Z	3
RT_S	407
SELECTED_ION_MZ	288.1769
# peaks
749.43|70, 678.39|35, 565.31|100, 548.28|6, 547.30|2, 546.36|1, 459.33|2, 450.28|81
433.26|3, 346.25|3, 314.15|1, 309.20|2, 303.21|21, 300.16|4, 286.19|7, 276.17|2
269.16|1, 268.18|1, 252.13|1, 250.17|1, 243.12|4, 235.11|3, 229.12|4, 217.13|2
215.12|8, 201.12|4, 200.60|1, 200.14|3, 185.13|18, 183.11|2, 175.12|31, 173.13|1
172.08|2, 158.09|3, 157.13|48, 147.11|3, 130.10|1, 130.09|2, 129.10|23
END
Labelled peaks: 157.13: a2, 158.09: y1-NH3, 175.12: y1, 185.13: b2, 201.12: internal LD-CO, 217.13: y3-NH3 2+, 229.12: internal LD, 276.17: internal FK, 286.19: y2-NH3, 300.16: internal ALD, 303.21: y2, 433.26: y3-NH3, 450.28: y3, 547.30: y4-H2O, 548.28: y4-NH3, 565.31: y4, 678.39: y5, 749.43: y6
Match: IALDFKR (possible); or LALDFKR (possible)
These differ only by I and L, which have the same mass.
Observed mass: 861.509 Da

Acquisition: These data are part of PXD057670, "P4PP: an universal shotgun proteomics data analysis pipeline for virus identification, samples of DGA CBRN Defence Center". A shotgun proteomics data analysis pipeline and database were developed to identify human-infectious virus species from proteomic data. For evaluation, supernatants of Vero cell cultures infected with three Togaviridae (Rio Negro, Sindbis and Pixuna virus) and a negative sample were analysed. Proteins were proteolysed with trypsin. Instrument for these spectra: Q Exactive.